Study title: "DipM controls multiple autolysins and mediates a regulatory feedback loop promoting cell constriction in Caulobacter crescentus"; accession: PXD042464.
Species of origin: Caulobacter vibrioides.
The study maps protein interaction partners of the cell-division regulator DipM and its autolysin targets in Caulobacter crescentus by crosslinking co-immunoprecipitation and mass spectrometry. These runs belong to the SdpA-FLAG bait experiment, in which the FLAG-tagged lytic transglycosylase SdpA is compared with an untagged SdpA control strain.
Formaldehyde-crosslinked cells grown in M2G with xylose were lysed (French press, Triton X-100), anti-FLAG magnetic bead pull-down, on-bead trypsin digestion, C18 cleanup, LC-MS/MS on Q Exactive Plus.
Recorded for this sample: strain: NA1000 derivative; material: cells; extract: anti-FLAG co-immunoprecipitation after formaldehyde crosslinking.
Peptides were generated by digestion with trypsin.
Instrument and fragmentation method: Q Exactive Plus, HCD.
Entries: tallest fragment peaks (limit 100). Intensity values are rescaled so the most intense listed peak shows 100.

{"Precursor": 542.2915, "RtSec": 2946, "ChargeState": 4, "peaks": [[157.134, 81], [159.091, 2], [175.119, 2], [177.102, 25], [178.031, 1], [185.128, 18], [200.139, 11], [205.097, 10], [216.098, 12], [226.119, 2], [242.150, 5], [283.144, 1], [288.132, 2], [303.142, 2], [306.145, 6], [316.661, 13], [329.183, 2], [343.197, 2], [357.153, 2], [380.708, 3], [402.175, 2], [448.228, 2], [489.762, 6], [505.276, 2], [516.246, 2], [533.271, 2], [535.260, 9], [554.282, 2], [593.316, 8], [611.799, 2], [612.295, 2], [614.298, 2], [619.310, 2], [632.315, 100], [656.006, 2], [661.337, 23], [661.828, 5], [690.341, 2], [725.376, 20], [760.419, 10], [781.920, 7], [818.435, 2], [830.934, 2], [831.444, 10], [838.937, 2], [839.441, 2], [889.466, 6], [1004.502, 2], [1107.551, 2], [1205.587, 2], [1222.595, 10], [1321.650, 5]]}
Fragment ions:
* 175.119 = y1
* 448.228 = y3
* 535.260 = y4
* 632.315 = y5
* 316.661 = y5^2
* 760.419 = y6
* 380.708 = y6^2
* 831.444 = y7
* 489.762 = y8^2
* 1107.551 = y9
* 554.282 = y9^2
* 1222.595 = y10
* 611.799 = y10^2
* 1321.650 = y11
* 661.337 = y11^2
* 725.376 = y12^2
* 781.920 = y13^2
* 838.937 = y14^2
* 889.466 = y15^2
* 593.316 = y15^3
* 185.128 = b2
* 242.150 = b3
* 614.298 = y5-H2O
* 157.134 = a2
* 177.102 = GF-CO internal
* 200.139 = AK internal
* 205.097 = GF internal
* 216.098 = TN internal
* 288.132 = GFT-H2O internal
* 306.145 = GFT internal
* 329.183 = TNI internal
* 343.197 = KVD internal
* 159.091 = Imm-W
* 612.295 = y10^2 iso1
* 839.441 = y14^2 iso1
Hits:
  ALGFTNIKVDEFAKPSWSR (99%)
PTMs: none
Calculated mass: 2165.1269 Da
Precursor mass error: +4.6 ppm
Matched intensity: 92%
Bond coverage: 16 of 18
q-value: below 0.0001
Protein match: Carboxypeptidase Q (CCNA_02627, A0A0H3CB13)
Protein positions: 76-94
Organism: Caulobacter vibrioides
Residues the ladder does not order: A1-L2, W17-S18